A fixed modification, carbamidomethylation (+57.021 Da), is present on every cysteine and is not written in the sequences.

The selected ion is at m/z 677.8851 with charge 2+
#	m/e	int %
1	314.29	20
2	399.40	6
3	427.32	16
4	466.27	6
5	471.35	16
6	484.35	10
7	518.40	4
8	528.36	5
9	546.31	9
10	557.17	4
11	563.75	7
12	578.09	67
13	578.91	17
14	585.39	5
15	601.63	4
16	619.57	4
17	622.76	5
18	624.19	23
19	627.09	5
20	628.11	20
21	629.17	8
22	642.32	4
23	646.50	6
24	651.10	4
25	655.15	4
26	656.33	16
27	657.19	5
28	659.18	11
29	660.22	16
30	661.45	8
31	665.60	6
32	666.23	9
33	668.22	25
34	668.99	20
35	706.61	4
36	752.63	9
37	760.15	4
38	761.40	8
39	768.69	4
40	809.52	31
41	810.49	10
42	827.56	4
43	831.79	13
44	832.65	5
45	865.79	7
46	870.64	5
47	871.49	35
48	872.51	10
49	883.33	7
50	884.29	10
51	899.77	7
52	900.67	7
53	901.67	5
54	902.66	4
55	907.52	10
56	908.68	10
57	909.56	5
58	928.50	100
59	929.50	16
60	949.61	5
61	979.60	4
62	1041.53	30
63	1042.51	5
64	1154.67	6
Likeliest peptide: SLLIGPYYTSLK - good, 90%
Calculated mass: 1353.7544 Da | Explained intensity: 43% | Bond coverage: 5 of 11 | Observed mass: 1353.756 Da | Stretches of unproven order: S1-L2, P6-Y8, T9-K12
Peak labels: 314.29 [b3] | 399.40 [a4] | 427.32 [b4] | 466.27 [b5-H2O] | 484.35 [b5] | 578.09 [y10++] | 871.49 [y7] | 872.51 [y7 isotope] | 907.52 [b8] | 928.50 [y8] | 929.50 [y8 isotope] | 1041.53 [y9] | 1042.51 [y9 isotope] | 1154.67 [y10]

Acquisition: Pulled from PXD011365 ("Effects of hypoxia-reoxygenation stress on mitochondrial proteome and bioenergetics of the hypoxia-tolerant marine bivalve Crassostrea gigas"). The sample derives from Magallana gigas. Sample conditions: material: gill mitochondria; extract: phosphoprotein-enriched mitochondrial proteins. enzyme=trypsin. Method used for fragmentation: CID. Low-resolution MS/MS; allow 0.5 m/z on fragment masses.